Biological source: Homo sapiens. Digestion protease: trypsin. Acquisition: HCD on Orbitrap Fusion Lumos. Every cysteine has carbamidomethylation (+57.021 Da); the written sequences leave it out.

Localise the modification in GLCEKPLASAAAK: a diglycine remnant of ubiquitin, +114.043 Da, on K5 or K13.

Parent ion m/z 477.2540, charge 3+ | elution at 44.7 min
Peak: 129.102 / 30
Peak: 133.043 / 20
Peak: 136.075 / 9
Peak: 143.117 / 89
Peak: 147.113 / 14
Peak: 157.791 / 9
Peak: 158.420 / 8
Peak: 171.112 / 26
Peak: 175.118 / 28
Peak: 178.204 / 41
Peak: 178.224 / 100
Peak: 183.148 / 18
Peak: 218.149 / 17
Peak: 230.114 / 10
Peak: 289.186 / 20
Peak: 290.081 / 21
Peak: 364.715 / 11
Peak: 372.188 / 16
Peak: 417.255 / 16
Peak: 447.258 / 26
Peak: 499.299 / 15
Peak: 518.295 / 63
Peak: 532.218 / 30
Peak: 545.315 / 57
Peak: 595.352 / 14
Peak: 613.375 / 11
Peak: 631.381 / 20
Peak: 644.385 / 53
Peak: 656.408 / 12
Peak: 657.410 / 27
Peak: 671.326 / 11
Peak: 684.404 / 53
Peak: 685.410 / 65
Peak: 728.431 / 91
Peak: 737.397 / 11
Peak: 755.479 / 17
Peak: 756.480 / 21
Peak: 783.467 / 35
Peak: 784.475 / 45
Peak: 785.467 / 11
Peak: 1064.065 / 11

The site that agrees with y5+ at 447.258, y6+ at 518.295 and y8+ at 728.431 is K5 and not K13. The modification resides on K5; written in full, GLCEK[+114.0429]PLASAAAK.

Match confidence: firm, 99%
Matched peaks: y1-H2O+ (129.102); imm(C(cam)) (133.043); a2+ (143.117); y1+ (147.113); b2+ (171.112); y2+ (218.149); int. ASA (230.114); y3+ (289.186); y8++ (364.715); y5+ (447.258); y6+ (518.295); int. CEK[+114.0429] (532.218); y7-H2O+ (613.375); y7+ (631.381); y8+ (728.431)